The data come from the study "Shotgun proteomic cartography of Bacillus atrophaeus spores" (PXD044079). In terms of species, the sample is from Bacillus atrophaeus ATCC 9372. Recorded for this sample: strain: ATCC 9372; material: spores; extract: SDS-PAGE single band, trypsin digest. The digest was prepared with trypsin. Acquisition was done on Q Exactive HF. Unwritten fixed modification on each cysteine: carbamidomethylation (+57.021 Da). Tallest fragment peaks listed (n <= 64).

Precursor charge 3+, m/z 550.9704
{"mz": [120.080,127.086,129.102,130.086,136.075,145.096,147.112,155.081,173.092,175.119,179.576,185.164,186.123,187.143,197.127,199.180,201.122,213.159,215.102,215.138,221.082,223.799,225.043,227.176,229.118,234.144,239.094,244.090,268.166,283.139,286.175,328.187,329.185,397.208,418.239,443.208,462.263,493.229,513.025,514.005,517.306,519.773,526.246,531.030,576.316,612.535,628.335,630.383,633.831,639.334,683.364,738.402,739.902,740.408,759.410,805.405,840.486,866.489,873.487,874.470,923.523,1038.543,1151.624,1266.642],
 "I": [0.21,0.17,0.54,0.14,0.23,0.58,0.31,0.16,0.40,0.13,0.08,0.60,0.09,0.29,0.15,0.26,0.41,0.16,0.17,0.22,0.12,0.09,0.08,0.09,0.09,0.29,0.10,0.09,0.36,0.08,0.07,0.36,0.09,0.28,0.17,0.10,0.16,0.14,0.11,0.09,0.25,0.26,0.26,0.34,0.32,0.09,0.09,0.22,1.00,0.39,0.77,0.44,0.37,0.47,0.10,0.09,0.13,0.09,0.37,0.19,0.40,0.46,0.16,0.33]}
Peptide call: ATLVDIDGKVIEYSK [0.99]
Elemental formula: C74H123N17O25 | Calculated monoisotopic mass: 1649.8876 Da | Share of listed intensity explained: 76% | From protein: Polyamine aminopropyltransferase (speE, A0ABN3ZF21) | Location: 103-117
Explained peaks: {"y1": 147.11, "y2": 234.14, "y3": 397.21, "y4": 526.25, "y5": 639.33, "y6": 738.40, "y7": 866.49, "y8": 923.52, "y8++": 462.26, "y9": 1038.54, "y9++": 519.77, "y10": 1151.62, "y10++": 576.32, "y11": 1266.64, "y11++": 633.83, "y12++": 683.36, "y13++": 739.90, "b2": 173.09, "b3": 286.18, "y1-H2O": 129.10, "y1-NH3": 130.09, "b2-H2O": 155.08, "b3-H2O": 268.17, "a2": 145.10, "int. LV-CO": 185.16, "int. GK": 186.12, "int. TL-CO": 187.14, "int. TL-H2O": 197.13, "int. DI-CO": 201.12, "int. LV": 213.16, "int. VD": 215.10, "int. TL": 215.14, "int. DI": 229.12, "int. LVD": 328.19, "int. VDID": 443.21, "int. IEYS": 493.23, "imm. Y": 136.08, "y13++ 13C": 740.41}